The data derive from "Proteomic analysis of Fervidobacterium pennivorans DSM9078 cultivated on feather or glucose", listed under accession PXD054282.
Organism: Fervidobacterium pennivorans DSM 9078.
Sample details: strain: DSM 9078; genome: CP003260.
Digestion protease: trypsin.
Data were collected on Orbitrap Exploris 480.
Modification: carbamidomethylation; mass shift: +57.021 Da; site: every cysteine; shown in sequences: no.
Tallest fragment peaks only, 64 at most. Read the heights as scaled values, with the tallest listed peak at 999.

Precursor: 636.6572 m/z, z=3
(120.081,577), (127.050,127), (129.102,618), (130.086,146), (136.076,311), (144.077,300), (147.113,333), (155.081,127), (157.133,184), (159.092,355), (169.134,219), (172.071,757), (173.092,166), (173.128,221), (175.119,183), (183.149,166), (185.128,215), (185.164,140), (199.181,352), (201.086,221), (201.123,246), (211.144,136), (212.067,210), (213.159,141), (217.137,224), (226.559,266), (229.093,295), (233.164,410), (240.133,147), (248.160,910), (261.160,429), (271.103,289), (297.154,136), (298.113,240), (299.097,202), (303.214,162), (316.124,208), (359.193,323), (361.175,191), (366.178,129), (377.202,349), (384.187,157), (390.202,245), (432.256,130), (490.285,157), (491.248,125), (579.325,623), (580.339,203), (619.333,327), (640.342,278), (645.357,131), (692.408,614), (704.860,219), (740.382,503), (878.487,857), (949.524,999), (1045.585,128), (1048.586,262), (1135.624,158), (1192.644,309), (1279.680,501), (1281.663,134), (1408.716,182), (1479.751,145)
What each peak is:
ion	m/z
F immonium	120.081
y1-H2O	129.102
y1-NH3	130.086
a2	144.077
y1	147.113
internal-LA-CO	157.133
W immonium	159.092
b2	172.071
internal-AE-CO	173.092
internal-SL-CO	173.128
internal-LA	185.128
internal-AE	201.086
internal-SL	201.123
b3-NH3	212.067
b3	229.093
internal-IF-CO	233.164
internal-IF	261.160
b4-H2O	298.113
b4-NH3	299.097
y2	303.214
b4	316.124
internal-IFE	390.202
y3	432.256
y4	579.325
y11²⁺	640.342
y5	692.408
y12²⁺	704.860
y13²⁺	740.382
y6	878.487
y7	949.524
y8	1048.586
y9	1135.624
y10	1192.644
y11	1279.680
y12	1408.716
y13	1479.751
Best hit: NGGSLAESGSVAWIFERK, confident, 99%
Modifications: none
Calculated monoisotopic mass: 1906.9537 Da
Precursor mass error: -2.1 ppm
Share of listed intensity explained: 67%
Bond coverage: 16 of 17
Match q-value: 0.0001
Protein: Probable transcriptional regulatory protein Ferpe_1384 (Ferpe_1384, H9UD65)
Position in protein: 120-137
Species: Fervidobacterium pennivorans
Neutral mass: 1906.950 Da
Order not shown by the fragments: N1-G2